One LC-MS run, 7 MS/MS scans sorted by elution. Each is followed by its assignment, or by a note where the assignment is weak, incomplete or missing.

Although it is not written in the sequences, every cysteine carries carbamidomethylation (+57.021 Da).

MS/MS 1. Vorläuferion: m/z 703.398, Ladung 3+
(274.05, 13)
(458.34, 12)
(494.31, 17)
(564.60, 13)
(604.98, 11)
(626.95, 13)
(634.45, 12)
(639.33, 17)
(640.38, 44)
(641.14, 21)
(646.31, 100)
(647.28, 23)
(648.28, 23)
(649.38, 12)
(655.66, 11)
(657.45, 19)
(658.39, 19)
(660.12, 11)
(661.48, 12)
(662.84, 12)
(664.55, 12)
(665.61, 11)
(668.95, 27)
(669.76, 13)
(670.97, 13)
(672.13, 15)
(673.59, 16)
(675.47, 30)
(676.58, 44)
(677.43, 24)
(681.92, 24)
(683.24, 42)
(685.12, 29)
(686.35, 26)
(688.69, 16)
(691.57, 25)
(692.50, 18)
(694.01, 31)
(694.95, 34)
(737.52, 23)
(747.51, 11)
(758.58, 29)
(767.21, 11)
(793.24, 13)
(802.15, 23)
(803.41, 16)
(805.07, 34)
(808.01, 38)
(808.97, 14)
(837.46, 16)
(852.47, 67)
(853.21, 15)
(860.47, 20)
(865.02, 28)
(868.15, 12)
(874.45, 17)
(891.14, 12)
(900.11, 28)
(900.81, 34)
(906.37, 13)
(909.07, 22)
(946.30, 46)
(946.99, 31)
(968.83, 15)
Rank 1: no reliable match

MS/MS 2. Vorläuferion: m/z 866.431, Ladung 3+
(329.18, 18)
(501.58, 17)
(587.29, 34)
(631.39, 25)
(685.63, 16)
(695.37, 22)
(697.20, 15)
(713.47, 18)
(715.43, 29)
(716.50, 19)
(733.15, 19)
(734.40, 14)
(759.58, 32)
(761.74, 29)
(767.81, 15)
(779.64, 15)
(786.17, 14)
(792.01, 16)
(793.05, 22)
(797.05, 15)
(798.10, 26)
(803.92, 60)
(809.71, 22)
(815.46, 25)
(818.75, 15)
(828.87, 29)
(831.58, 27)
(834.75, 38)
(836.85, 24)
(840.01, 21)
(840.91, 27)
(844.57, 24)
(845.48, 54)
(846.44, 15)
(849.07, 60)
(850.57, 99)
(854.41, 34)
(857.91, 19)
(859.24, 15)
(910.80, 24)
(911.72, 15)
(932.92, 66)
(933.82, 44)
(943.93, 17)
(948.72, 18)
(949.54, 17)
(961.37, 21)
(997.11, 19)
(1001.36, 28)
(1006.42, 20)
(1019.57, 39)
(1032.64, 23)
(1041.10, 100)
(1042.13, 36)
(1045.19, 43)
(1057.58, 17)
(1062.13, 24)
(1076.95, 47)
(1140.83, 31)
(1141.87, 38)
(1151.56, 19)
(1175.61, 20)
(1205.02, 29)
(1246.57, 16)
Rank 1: STQEASEFSLQQSGDSRWVVAQ[Deamidated]R
Match confidence: 40%
Competing matches: STQEASEFSLQQ[Deamidated]SGDSRWVVAQR (20%)
What each peak is (first sequence):
y18 2+	1041.10
y16 2+	932.92
y21 3+	803.92
y19 2+	1076.95
y13 2+ or y6	759.58
y20 2+	1140.83
y21 2+	1205.02
y11 2+	631.39
y12 2+	695.37
b7	733.15

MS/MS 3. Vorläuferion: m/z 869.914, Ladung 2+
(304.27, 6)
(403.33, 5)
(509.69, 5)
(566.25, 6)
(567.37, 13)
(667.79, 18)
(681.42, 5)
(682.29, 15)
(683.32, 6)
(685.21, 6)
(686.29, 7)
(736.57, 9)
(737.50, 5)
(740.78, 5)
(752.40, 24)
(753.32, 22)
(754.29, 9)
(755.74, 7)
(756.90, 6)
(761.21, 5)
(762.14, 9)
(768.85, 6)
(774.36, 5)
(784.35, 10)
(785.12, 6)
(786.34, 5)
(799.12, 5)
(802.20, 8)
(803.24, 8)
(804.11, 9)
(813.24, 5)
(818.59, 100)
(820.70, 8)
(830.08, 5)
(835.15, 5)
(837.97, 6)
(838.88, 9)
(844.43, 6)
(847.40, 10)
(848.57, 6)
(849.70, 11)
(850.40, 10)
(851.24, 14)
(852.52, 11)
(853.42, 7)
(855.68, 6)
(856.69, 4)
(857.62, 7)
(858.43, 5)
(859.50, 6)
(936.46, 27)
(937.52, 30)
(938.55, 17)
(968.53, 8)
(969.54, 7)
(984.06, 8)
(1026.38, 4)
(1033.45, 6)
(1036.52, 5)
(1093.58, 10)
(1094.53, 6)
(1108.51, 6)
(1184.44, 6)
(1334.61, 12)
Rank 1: EESGDQGVALADYVER selected as M+1
Match confidence: 90%
Competing matches: none found
What each peak is:
y8	936.46
y6	752.40
b8-H2O	784.35
y7-H2O	847.40
b10-H2O	968.53
b8	802.20
b7-NH3	686.29
b7-H2O	685.21
y2	304.27
y7-H2O isotope	848.57
y4	566.25
y5	681.42
a8	774.36

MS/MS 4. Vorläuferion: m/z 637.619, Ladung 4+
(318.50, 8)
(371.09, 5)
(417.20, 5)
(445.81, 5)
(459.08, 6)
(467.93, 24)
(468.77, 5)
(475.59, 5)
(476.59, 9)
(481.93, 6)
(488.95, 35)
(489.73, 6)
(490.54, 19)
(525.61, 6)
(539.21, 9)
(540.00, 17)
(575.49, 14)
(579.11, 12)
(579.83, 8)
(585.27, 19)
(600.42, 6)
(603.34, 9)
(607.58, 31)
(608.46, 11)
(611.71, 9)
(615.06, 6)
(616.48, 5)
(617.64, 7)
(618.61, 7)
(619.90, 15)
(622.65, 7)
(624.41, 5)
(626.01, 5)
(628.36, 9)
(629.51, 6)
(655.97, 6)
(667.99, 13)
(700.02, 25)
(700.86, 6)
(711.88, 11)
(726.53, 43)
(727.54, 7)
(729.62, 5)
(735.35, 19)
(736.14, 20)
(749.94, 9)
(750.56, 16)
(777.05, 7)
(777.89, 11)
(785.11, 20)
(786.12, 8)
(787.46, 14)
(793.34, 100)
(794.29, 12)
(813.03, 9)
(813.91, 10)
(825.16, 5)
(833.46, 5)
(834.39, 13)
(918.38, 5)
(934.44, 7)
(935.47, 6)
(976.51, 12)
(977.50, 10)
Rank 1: AVEAPLRQ[Deamidated]IVANAGGEPSVVVDKVK
Match confidence: 75%
Competing matches: AVEAPLRQIVAN[Deamidated]AGGEPSVVVDKVK (5%)
Positional isomers that this scan does not fully resolve.
What each peak is (first sequence):
y23 3+	793.34
y21 3+ or y15-H2O 2+	726.53
y4	488.95
y12 2+	607.58
y14 2+	700.02
y16 2+	785.11
y15 2+	735.35
b10 2+	540.00
b11 2+	575.49
b13 2+	667.99
y11 2+	579.11
b4	371.09

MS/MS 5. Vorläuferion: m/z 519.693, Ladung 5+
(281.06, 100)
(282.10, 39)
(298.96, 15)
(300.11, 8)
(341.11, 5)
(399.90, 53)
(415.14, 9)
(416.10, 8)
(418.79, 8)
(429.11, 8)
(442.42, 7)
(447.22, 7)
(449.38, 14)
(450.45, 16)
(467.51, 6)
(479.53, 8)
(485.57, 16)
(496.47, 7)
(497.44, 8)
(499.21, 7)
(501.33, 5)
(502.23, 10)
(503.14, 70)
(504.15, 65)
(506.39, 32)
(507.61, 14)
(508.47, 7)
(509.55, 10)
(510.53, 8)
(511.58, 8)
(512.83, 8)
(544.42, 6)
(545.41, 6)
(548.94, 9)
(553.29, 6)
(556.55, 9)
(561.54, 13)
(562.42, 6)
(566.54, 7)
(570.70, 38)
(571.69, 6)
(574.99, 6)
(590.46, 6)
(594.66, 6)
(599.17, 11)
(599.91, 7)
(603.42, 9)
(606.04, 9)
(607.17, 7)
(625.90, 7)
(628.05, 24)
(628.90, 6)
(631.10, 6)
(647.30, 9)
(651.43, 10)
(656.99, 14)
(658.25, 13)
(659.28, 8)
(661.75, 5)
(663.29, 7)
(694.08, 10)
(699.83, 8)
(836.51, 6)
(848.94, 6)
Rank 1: ALQAIEGLKGDNEDQNVGIALLRR selected as M+1
Match confidence: 60%
Competing matches: none found
What each peak is:
y7 2+	399.90
y10 2+	570.70
y9 2+	506.39
y11 2+	628.05
y8 2+	449.38
y18 3+	656.99
b11 2+	548.94
b12 2+	606.04
y19 3+	699.83
b5	497.44
b16 2+	848.94

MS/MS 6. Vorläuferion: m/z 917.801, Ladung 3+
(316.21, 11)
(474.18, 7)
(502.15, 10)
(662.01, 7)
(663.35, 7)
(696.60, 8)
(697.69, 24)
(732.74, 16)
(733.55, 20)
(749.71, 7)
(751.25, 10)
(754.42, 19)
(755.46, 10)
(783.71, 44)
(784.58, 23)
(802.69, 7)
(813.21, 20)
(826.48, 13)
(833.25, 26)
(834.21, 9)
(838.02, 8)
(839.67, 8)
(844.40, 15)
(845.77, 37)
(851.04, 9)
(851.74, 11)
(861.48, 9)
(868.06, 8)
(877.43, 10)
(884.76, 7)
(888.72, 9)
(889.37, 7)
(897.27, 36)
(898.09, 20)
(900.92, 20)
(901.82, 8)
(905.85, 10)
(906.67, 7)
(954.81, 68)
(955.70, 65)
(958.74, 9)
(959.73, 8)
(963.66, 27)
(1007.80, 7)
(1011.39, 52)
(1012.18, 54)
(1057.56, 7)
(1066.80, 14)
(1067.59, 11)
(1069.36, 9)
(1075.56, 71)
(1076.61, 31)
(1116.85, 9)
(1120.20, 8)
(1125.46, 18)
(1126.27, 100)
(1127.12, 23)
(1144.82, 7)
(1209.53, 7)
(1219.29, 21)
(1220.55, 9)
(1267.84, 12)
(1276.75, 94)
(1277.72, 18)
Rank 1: TVDWTQLDQVTAACAD[Methyl]AHPQLAGIR
Match confidence: 40%
Competing matches: none found
What each peak is:
y18 2+	954.81
y19 2+	1011.39
y15 2+	783.71
y17 2+	897.27
y16 2+	833.25
y13 2+	697.69
y7	754.42
y21 2+	1125.46
y14 2+	732.74
b7	844.40
b7-H2O	826.48
b3	316.21
y7 isotope	755.46
b4	502.15
y11-H2O	1144.82
a4	474.18
y12 2+	662.01
y22-H2O 2+	1209.53

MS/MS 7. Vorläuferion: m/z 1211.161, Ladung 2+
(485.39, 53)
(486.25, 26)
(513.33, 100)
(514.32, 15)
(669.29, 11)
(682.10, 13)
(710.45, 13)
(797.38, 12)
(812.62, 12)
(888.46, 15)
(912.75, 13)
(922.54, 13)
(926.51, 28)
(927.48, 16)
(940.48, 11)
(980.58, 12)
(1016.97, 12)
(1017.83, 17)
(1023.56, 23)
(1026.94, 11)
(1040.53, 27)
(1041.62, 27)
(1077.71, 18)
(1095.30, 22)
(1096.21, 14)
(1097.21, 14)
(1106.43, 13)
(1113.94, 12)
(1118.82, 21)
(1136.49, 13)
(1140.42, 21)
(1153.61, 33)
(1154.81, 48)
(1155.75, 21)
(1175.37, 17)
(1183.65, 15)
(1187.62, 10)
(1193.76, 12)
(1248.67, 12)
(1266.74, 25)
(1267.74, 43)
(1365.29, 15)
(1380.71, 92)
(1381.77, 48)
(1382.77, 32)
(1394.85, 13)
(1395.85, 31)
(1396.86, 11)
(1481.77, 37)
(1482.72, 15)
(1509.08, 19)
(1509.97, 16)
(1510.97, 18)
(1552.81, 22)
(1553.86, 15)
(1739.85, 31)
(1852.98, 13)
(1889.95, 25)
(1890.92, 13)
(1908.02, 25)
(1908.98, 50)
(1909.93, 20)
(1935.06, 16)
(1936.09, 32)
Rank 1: LIDQVLGEATPEEVEQGVPIQR selected as M+1
Match confidence: 95%
Competing matches: none found
What each peak is:
y4	513.33
y12	1380.71
y10	1154.81
y12 isotope	1381.77
y13	1481.77
b13	1395.85
y8	926.51
b10	1040.53
b18-H2O	1889.95
b18	1908.02
b12	1266.74
b10-NH3	1023.56
y14	1552.81
y10 isotope	1155.75
y8 isotope	927.48
y4 isotope	514.32
y14 isotope	1553.86
y13 isotope	1482.72
b9-NH3	922.54
b12-H2O	1248.67
y7	797.38
b13 isotope	1396.86
y6	669.29

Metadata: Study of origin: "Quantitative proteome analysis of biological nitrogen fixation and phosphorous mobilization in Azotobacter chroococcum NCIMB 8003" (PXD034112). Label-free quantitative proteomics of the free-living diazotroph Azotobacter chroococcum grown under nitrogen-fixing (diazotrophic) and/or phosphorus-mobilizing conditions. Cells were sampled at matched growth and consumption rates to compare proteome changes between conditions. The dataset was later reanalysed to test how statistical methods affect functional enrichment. The sample: organism: Azotobacter chroococcum; strain: NCIMB 8003; material: cells. Digestion: trypsin. Which instrument and fragmentation? Orbitrap Fusion and CID. Fragment m/z values are accurate only to about 0.5.